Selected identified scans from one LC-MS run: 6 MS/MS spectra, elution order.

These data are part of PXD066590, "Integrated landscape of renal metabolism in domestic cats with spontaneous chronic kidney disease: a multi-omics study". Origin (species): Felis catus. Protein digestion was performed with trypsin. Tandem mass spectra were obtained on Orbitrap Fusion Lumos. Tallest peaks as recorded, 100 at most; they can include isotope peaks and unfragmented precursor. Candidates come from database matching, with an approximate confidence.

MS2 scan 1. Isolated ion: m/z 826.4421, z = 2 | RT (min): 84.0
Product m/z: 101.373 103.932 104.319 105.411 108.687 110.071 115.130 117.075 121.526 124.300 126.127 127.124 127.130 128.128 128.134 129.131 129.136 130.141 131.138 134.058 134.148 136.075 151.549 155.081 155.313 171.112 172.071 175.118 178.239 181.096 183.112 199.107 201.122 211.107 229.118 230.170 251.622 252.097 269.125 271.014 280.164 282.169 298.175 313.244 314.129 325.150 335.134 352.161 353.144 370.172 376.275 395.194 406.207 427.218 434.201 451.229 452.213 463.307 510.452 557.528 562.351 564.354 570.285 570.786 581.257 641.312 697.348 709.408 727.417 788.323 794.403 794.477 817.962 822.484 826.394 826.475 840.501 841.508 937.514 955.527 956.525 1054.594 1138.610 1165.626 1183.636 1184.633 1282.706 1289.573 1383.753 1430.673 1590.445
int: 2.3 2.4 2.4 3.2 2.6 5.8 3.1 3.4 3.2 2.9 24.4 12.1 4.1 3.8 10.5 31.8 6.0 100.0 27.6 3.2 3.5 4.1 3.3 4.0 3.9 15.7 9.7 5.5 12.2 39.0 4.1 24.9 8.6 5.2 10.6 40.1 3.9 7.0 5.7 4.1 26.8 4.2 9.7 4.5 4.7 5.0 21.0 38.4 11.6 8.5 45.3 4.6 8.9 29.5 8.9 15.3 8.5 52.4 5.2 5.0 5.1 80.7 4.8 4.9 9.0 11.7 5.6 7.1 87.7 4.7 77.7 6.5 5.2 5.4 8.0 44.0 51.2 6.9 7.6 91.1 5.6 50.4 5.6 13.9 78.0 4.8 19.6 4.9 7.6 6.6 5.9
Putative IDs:
1) GNPTVEVDLYTSK[+229.1629]: very high
Formula: C70[13C]4H119N16[15N]O25
Monoisotopic mass: 1650.8668 Da
Bond coverage: 11 of 12
Source protein: phosphopyruvate hydratase (ENO1, A0ABI8AHC4)
Taxon: Felis catus
Labelled peaks:
130.14	reporter
955.53	y6
727.42	y4
564.35	y3
1183.64	y8
463.31	y2
840.50	y5
1054.59	y7
376.28	y1
230.17	whole tag
181.10	internal PT-H2O
352.16	b4-H2O
129.13	reporter
427.22	internal PTVE
131.14	reporter
280.16	internal PTV-H2O
199.11	internal PT
126.13	reporter
1282.71	y9
171.11	internal PT-CO
451.23	b5-H2O
1165.63	y8-H2O
127.12	reporter
641.31	internal PTVEVD
353.14	b4-NH3
229.12	internal VE
128.13	reporter
172.07	b2
298.18	internal PTV
581.26	b6-NH3
201.12	internal TV
452.21	b5-NH3
370.17	b4
937.51	y6-H2O
1383.75	y10
709.41	y4-H2O
252.10	b3-NH3
841.51	y5 iso1
129.14	reporter
269.13	b3
697.35	b7
956.53	y6 iso1
822.48	y5-H2O
211.11	internal VE-H2O
1184.63	y8 iso1
183.11	internal TV-H2O
136.08	immonium Y
127.13	reporter
128.13	reporter

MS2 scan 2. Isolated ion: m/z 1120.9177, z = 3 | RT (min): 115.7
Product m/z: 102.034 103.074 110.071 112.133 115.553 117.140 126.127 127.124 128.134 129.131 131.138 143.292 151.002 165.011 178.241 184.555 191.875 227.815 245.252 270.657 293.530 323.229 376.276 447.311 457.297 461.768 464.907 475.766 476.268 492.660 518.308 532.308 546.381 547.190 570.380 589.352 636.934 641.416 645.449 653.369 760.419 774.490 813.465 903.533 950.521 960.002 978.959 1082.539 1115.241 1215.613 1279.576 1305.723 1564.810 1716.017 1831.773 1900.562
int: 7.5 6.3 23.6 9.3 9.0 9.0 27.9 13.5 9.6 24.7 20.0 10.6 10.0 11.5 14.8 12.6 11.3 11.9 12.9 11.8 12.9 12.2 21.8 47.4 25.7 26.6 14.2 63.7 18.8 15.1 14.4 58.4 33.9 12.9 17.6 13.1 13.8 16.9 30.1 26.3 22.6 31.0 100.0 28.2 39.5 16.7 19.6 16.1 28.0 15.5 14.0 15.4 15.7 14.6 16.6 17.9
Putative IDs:
1) [+229.1629]-AGVLAGDHLIEVN[+0.9840]GENVEDASHEEVVAK[+229.1629]: high
Formula: C139[13C]8H236N36[15N]2O51
Monoisotopic mass: 3359.7251 Da
Bond coverage: 16 of 27
Source protein: PDZ domain-containing protein (PDZK1, A0ABI7ZKX1)
Taxon: Felis catus
Labelled peaks:
813.47	b7
475.77	b8^2+
532.31	b9^2+
447.31	y2
950.52	b8
546.38	y3
774.49	y5
645.45	y4
903.53	y6
1115.24	precursor-NH3^3+
126.13	reporter
653.37	b11^2+
457.30	b3
129.13	reporter
110.07	immonium H
760.42	b13^2+
376.28	y1
131.14	reporter
978.96	y16^2+
476.27	b8^2+ iso1
570.38	b4
641.42	b5
960.00	b17^2+
1305.72	b11
127.12	reporter
323.23	y4^2+
128.13	reporter

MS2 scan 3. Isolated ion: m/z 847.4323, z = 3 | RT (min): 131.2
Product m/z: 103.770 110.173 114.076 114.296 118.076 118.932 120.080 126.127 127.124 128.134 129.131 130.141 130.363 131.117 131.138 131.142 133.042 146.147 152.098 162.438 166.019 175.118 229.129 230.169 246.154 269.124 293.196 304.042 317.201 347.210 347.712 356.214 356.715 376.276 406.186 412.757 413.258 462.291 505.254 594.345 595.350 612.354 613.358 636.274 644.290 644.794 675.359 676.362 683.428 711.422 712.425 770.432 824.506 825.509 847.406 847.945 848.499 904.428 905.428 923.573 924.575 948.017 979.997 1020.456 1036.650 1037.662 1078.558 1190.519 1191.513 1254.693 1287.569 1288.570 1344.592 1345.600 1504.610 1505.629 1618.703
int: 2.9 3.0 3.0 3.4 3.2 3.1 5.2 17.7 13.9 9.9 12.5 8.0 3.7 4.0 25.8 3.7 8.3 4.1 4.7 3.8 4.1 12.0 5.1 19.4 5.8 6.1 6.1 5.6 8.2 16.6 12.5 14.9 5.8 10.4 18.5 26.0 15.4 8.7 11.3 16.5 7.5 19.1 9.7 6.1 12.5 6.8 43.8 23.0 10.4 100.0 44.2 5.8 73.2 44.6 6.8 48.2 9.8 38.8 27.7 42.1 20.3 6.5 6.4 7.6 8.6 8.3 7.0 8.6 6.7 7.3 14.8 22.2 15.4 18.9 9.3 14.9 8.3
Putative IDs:
1) [+229.1629]-SPPTVLVIC[+57.0215]GPGNN[+0.9840]GGDGLVC[+57.0215]AR: very high
Formula: C104[13C]4H179N30[15N]O35S2
Monoisotopic mass: 2539.2726 Da
Bond coverage: 15 of 22
Source protein: NAD(P)H-hydrate epimerase (NAXE, A0ABI7X5R1)
Taxon: Felis catus
Labelled peaks:
711.42	b5
824.51	b6
825.51	b6 iso1
712.43	b5 iso1
675.36	y6
923.57	b7
904.43	y9
905.43	y9 iso1
131.14	reporter
676.36	y6 iso1
1288.57	y13 iso1
924.58	b7 iso1
230.17	whole tag
612.35	b4
1345.60	y14 iso1
406.19	y3
126.13	reporter
594.35	b4-H2O
1344.59	y14
1287.57	y13
127.12	reporter
644.29	y13^2+
129.13	reporter
175.12	y1
505.25	y4
683.43	a5
128.13	reporter
613.36	b4 iso1
1504.61	y15
1190.52	y12
1036.65	b8
1037.66	b8 iso1
133.04	immonium C(cam)
317.20	b1
130.14	reporter
595.35	b4-H2O iso1
644.79	y13^2+ iso1
1191.51	y12 iso1
269.12	internal PGN
246.15	y2
229.13	y2-NH3
131.14	reporter

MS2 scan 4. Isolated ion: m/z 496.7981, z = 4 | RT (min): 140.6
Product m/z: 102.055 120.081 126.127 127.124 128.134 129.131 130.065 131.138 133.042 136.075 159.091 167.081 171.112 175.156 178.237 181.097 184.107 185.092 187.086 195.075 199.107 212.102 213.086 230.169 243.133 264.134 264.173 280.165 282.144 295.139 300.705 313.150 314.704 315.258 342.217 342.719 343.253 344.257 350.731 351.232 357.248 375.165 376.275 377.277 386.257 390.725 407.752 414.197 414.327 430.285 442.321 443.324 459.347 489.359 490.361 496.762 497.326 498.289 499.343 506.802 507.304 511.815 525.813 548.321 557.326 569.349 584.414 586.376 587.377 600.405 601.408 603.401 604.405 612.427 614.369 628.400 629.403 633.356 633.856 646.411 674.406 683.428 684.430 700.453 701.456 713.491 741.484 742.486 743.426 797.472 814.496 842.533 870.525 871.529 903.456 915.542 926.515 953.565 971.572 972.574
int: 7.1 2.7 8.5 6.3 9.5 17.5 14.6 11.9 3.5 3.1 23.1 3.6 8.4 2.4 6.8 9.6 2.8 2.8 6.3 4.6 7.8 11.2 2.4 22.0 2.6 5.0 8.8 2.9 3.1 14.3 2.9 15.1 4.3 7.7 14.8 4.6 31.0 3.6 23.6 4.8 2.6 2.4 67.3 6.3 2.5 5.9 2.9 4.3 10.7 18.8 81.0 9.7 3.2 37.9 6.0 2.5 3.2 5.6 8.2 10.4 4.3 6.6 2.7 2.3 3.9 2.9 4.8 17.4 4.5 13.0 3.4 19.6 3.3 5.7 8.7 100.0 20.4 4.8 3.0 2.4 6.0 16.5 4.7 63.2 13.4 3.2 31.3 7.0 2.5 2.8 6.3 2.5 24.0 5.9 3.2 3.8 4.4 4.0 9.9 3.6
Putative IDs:
1) [+229.1629]-LVWIETPTNPNLK[+229.1629] at M+1: very high
Formula: C87[13C]8H153N19[15N]2O24
Monoisotopic mass: 1982.1606 Da
Bond coverage: 12 of 12
Source protein: Cystathionine gamma-lyase (CTH, A0ABI7Y2U1)
Taxon: Felis catus
Labelled peaks:
628.40	b3
442.32	b2
376.28	y1
700.45	y4
489.36	y2
741.48	b4
343.25	b1
870.53	b5
350.73	y4^2+
159.09	immonium W
230.17	whole tag
629.40	b3 iso1
603.40	y3
129.13	reporter
586.38	y3-NH3
683.43	y4-NH3
313.15	internal PTN
342.22	y4-NH3^2+
295.14	internal PTN-H2O
701.46	y4 iso1
600.41	a3
131.14	reporter
212.10	internal NP
414.33	a2
506.80	y7^2+
971.57	b6
443.32	b2 iso1
181.10	internal TP-H2O
128.13	reporter
126.13	reporter
171.11	internal TP-CO
199.11	internal TP
315.26	a1
102.06	immonium E
742.49	b4 iso1
377.28	y1 iso1
814.50	y5
127.12	reporter
490.36	y2 iso1
871.53	b5 iso1
351.23	y4^2+ iso1
684.43	y4-NH3 iso1
342.72	y4-NH3^2+ iso1
587.38	y3-NH3 iso1
414.20	internal TPTN
507.30	y7^2+ iso1
953.57	b6-H2O
557.33	y8^2+
915.54	y6
344.26	b1 iso1
972.57	b6 iso1
601.41	a3 iso1
604.41	y3 iso1
713.49	a4
407.75	y5^2+
184.11	internal NP-CO
797.47	y5-NH3
243.13	internal IE
842.53	a5
548.32	y8-H2O^2+

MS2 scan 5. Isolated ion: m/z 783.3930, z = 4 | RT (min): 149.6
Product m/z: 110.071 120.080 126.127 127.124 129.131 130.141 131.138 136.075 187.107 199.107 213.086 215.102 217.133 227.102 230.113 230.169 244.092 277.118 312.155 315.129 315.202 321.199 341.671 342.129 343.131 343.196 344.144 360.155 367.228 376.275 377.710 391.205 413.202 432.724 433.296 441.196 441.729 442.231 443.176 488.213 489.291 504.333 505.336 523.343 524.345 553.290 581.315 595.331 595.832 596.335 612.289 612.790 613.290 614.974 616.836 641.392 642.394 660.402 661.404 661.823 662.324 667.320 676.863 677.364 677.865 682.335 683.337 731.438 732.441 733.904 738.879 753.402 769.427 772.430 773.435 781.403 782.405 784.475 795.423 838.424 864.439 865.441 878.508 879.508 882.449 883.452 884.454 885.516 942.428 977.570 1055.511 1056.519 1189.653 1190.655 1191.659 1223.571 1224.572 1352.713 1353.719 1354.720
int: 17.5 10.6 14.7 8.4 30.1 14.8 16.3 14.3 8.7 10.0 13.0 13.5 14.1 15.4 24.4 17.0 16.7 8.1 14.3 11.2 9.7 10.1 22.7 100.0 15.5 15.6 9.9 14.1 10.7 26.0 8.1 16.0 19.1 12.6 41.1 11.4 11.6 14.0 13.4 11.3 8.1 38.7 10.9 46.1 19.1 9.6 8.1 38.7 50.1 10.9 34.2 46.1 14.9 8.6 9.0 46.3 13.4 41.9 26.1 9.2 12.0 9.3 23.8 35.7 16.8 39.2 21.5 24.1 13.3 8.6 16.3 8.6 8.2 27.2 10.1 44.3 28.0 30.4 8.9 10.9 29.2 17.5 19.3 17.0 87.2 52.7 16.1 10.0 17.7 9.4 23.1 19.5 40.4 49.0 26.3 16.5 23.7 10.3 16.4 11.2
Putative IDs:
1) VDEFVTHNLPFDQINEAFELMHAGK[+229.1629]: very high
Formula: C139[13C]4H213N34[15N]O42S
Monoisotopic mass: 3129.5433 Da
Bond coverage: 12 of 24
Source protein: S-(hydroxymethyl)glutathione dehydrogenase (ADH5, A0ABI7ZZ88)
Taxon: Felis catus
Labelled peaks:
641.39	y4
433.30	y2
504.33	y3
129.13	reporter
772.43	y5
376.28	y1
1055.51	b9
1056.52	b9 iso1
942.43	b8
110.07	immonium H
230.17	whole tag
131.14	reporter
130.14	reporter
126.13	reporter
215.10	b2
642.39	y4 iso1
505.34	y3 iso1
120.08	immonium F
321.20	y4^2+
773.44	y5 iso1
885.52	y6
344.14	b3
616.84	y9^2+
187.11	a2
127.12	reporter
581.32	y8^2+

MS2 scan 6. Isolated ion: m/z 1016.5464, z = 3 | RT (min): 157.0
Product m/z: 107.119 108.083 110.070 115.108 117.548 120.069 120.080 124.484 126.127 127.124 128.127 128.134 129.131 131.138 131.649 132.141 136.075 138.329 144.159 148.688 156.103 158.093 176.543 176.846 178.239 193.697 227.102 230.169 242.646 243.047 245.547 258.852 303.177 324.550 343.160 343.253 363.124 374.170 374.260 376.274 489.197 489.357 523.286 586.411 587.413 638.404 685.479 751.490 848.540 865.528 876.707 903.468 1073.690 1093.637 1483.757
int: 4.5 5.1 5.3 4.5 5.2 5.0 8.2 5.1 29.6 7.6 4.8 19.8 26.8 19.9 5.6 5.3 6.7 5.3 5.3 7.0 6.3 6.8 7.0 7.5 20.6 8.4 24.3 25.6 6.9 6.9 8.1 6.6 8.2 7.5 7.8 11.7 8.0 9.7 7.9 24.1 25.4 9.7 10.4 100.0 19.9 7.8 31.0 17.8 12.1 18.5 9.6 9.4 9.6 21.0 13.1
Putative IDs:
1) [+229.1629]-LPPTLNLDC[+57.0215]TEPEFDLNYVPLK[+229.1629] at M+1: very high
Formula: C134[13C]8H222N28[15N]2O41S
Monoisotopic mass: 3045.6139 Da
Bond coverage: 11 of 21
Source protein: 3-oxoacyl-[acyl-carrier-protein] synthase, mitochondrial (OXSM, A0ABI7X152)
Taxon: Felis catus
Labelled peaks:
586.41	y3
685.48	y4
126.13	reporter
129.13	reporter
230.17	whole tag
489.20	internal PEFD
227.10	internal EP
376.27	y1
1093.64	b8
131.14	reporter
587.41	y3 iso1
128.13	reporter
865.53	b6
751.49	b5
1483.76	b11
848.54	y5
343.25	b1
523.29	internal PPTLN
374.17	internal PEF
489.36	y2
120.08	immonium F
638.40	b4
343.16	internal NLD
127.12	reporter
136.08	immonium Y
132.14	reporter iso1
128.13	reporter